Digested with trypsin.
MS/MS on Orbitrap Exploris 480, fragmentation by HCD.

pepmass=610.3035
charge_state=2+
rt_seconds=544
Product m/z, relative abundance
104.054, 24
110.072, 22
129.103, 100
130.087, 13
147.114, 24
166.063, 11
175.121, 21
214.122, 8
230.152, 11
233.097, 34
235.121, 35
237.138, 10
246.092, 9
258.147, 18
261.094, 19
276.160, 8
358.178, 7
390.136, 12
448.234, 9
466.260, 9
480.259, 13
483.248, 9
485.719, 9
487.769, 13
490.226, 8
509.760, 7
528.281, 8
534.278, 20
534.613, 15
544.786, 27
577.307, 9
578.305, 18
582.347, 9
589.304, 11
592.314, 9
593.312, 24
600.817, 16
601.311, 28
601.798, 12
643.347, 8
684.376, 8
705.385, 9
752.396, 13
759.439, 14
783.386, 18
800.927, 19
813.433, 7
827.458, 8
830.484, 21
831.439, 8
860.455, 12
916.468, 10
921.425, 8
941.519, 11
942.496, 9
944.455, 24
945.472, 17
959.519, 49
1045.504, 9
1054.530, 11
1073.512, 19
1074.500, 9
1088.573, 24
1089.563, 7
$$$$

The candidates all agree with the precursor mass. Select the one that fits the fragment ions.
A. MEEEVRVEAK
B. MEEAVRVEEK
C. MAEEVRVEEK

B.

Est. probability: 0.99
Marked peaks: 104.05 = M immonium, 129.10 = y1-18, 130.09 = y1-17, 147.11 = y1, 233.10 = a2, 258.15 = y2-18, 261.09 = b2, 276.16 = y2, 390.14 = b3, 480.26 = y8^2, 544.79 = y9^2, 601.31 = p-18^2, 601.80 = p-17^2, 643.35 = y5-17, 759.44 = y6, 813.43 = y7-17, 830.48 = y7, 916.47 = a8, 941.52 = y8-18, 942.50 = y8-17, 944.46 = b8, 959.52 = y8, 1045.50 = a9, 1073.51 = b9, 1088.57 = y9